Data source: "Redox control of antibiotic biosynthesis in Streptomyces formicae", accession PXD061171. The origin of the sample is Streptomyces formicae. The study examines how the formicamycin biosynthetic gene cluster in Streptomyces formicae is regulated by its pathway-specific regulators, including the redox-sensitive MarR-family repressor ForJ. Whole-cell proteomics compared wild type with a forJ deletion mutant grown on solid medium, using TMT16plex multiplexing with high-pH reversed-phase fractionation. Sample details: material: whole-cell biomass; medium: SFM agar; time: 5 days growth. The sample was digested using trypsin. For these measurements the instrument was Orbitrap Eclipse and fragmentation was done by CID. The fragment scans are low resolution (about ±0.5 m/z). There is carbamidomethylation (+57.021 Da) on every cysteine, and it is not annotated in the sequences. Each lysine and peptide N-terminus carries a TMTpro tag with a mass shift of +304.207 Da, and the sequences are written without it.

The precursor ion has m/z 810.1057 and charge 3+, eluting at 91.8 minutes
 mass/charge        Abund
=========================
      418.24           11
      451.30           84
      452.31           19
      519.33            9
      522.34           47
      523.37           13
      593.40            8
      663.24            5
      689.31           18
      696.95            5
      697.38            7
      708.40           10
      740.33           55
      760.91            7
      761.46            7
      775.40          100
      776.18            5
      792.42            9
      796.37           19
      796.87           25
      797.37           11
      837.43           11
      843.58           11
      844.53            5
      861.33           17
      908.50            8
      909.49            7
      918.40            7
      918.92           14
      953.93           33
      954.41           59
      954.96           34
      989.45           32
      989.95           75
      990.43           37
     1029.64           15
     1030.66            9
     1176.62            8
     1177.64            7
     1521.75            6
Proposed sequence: ITPNLWFDTQAEDAAK (99%)
Molecular formula: C98[13C]14H172N22[15N]4O33 | Calculated monoisotopic mass: 2427.2931 Da | Share of listed intensity explained: 55% | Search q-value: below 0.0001 | Protein's organism: Streptomyces formicae | Precursor neutral mass: 2427.295 Da | Stretches of unproven order: P3-L5, D8-T9
Fragment matches:
b1: 418.24
y1: 451.30
y1 isotope: 452.31
b2: 519.33
y2: 522.34
y2 isotope: 523.37
y3: 593.40
b9 2+: 696.95
y4: 708.40
b10 2+: 760.91
b11 2+: 796.87
y5: 837.43
b5: 843.58
b5 isotope: 844.53
b12 2+: 861.33
y6: 908.50
b13 2+: 918.92
b14 2+: 954.41
b15 2+: 989.95
b6: 1029.64
b6 isotope: 1030.66
b7: 1176.62
b7 isotope: 1177.64